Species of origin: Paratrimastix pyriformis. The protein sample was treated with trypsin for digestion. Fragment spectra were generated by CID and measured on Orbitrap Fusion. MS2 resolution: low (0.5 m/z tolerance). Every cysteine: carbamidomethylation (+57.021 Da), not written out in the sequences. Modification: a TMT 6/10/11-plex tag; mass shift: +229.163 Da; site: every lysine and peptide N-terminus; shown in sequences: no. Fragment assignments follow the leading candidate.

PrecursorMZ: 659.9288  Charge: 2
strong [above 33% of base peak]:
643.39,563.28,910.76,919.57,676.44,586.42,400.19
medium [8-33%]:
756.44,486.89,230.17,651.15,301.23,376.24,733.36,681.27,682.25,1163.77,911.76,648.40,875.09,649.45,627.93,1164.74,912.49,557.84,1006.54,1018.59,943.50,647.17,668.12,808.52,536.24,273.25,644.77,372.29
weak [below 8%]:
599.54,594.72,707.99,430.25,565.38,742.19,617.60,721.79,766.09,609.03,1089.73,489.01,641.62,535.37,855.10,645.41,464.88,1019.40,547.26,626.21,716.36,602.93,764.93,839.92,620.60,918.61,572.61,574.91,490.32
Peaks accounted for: 376.24 -> y1 +K; 586.42 -> y3 +PL; 643.39 -> y4 +G; 756.44 -> y5 +I; 919.57 -> y6 +Y; 1018.59 -> y7 +V; 301.23 -> b1 +A; 400.19 -> b2 +V; 563.28 -> b3 +Y; 676.44 -> b4 +I; 733.36 -> b5 +G; 943.50 -> b7 +PL; 716.36 -> b5-NH3; 273.25 -> a1; 372.29 -> a2; 535.37 -> a3; 648.40 -> a4; 651.15 -> prec-H2O 2+; 1019.40 -> y7 isotope
Plausible peptides: {"AVYIGPLK": "near certain"}
Monoisotopic mass: 1317.8426 Da | Precursor error: +0.3 ppm | Share of listed intensity explained: 54% | Bonds covered: 6 of 7 | From protein: DExH-box ATP-dependent RNA helicase DExH14 (PAPYR_865, A0ABQ8UVX9) | Location: 1363-1370